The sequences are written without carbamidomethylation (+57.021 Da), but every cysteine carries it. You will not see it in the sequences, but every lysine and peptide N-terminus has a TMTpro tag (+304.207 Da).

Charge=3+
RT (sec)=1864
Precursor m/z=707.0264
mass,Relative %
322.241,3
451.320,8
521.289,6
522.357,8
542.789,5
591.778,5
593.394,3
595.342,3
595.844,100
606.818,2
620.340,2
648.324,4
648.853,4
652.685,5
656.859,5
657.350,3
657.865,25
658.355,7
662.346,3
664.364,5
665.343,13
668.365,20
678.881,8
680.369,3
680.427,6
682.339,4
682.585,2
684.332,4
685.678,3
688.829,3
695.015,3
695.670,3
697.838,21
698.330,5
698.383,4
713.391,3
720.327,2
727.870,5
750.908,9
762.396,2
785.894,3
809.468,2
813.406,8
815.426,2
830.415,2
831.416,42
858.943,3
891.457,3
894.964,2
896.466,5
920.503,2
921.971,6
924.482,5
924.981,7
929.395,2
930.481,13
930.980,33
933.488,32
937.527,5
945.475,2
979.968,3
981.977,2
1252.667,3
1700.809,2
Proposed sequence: SEGSPS[Phospho]PRQESAAK
Est. probability: 99%
Modifications: phosphorylation on S6; Formula: C73[13C]14H146N21[15N]4O33P; Cleavages seen: 10 of 13; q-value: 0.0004; Measured neutral mass: 2118.057 Da
Peak annotations: 595.844 -> y8^2+, 831.416 -> b6-H3PO4, 665.343 -> b4, 750.908 -> y12-H3PO4^2+, 678.881 -> y10-H3PO4^2+, 451.320 -> y1, 522.357 -> y2, 680.427 -> y4, 521.289 -> b2, 727.870 -> y10^2+, 542.789 -> b8-H3PO4^2+, 937.527 -> y6, 591.778 -> b8^2+, 785.894 -> b13-H3PO4^2+, 593.394 -> y3, 606.818 -> b9-H3PO4^2+, 929.395 -> b6, 762.396 -> b5, 720.327 -> b10^2+, 815.426 -> y13-H3PO4^2+, 809.468 -> y5, 920.503 -> y6-NH3

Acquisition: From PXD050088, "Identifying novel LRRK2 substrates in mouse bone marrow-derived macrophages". Species sampled: Mus musculus. Sample conditions: material: bone marrow-derived macrophages. The peptides result from digestion with trypsin. Instrument used: Orbitrap Eclipse. Fragmentation used: CID.